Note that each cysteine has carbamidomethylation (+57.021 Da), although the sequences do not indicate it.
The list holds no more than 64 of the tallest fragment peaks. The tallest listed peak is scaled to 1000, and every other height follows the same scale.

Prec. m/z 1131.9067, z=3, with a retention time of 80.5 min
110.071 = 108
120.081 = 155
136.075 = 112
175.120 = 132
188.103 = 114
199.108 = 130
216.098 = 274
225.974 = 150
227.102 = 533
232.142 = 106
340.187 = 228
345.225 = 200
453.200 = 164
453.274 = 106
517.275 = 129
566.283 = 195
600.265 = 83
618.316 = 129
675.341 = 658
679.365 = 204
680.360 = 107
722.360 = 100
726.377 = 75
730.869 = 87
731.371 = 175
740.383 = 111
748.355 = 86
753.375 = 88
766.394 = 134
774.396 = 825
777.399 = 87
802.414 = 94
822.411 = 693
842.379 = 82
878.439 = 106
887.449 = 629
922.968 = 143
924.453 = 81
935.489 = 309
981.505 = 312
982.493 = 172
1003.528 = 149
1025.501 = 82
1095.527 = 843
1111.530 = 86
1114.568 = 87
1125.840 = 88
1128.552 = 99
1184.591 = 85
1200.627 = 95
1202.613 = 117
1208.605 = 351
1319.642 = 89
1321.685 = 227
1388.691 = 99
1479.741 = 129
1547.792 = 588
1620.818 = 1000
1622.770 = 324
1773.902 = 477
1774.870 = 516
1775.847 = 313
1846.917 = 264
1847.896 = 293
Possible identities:
#1 NTSESVLLHPLDTAAAPEPELLCIFGTGDLGR (confidence 99%)
Chemical formula: C148H237N39O50S; Calculated mass: 3392.6922 Da; Error: +1.8 ppm; Share of listed intensity explained: 74%; Bonds covered: 17 of 31; Order not fixed by the main ion series: N1-T2, S3-L7, L8-H9, P10-A15, P17-E18, P19-E20, G28-D29
Fragment matches:
Imm-H 110.07
Imm-F 120.08
y1 175.12
a2 188.10
int(PE-CO) 199.11
b2 216.10
int(PE) 227.10
y2 232.14
int(PEL) 340.19
y3 345.23
int(PEPE) 453.20
int(PELL) 453.27
y5 517.28
int(PEPEL) 566.28
b6-H2O 600.27
y6 618.32
y7 675.34
int(PEPELL) 679.37
b14-H2O^2 730.87
b7 731.37
b15-H2O^2 766.39
y14^2 774.40
b16-NH3^2 802.41
y8 822.41
y16-H2O^2 878.44
y16^2 887.45
y17^2 922.97
y9 935.49
b9 981.51
y10 1095.53
y11 1208.61
y12 1321.69
b26^2 1388.69
y14 1547.79
b16 1620.82
y16 1773.90
b18 1846.92

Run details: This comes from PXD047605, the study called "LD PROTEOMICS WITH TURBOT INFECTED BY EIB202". Sample source (organism): Scophthalmus maximus. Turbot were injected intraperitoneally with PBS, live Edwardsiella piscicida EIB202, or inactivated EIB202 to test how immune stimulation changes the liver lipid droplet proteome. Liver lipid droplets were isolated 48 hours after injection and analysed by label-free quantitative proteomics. Recorded for this sample: material: liver lipid droplets; time: 48 hours post-injection; treatment: PBS injection (control). Digestion protease: trypsin. The instrument was Q Exactive HF, and the fragmentation method was HCD.